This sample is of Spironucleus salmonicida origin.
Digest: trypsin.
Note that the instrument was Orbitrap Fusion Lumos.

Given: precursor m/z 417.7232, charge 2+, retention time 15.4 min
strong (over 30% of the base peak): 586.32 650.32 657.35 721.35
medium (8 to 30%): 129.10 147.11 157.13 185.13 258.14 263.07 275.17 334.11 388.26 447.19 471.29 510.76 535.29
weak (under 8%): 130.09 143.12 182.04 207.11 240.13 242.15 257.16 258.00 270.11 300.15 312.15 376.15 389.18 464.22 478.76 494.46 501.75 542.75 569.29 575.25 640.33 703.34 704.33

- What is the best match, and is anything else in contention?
  IADM(ox)IQK
How sure: very strong

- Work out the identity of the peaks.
  129.10 y1-H2O+
130.09 y1-NH3+
147.11 y1+
157.13 a2+
185.13 b2+
242.15 internal IQ
257.16 y2-H2O+
258.14 y2-NH3+
263.07 internal DM(ox)
275.17 y2+
300.15 b3+
334.11 internal ADM(ox)
376.15 internal DM(ox)I
388.26 y3+
389.18 internal M(ox)IQ
447.19 b4+
471.29 y4-CH4SO+
535.29 y4+
586.32 y5-CH4SO+
650.32 y5+
657.35 y6-CH4SO+
703.34 y6-H2O+
704.33 y6-NH3+
721.35 y6+

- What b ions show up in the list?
  b2, b3 and b4.

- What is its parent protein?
  PCI domain-containing protein (SS50377_13750, V6LPL0), residues 271 to 277.

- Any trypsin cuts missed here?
  No missed cleavages.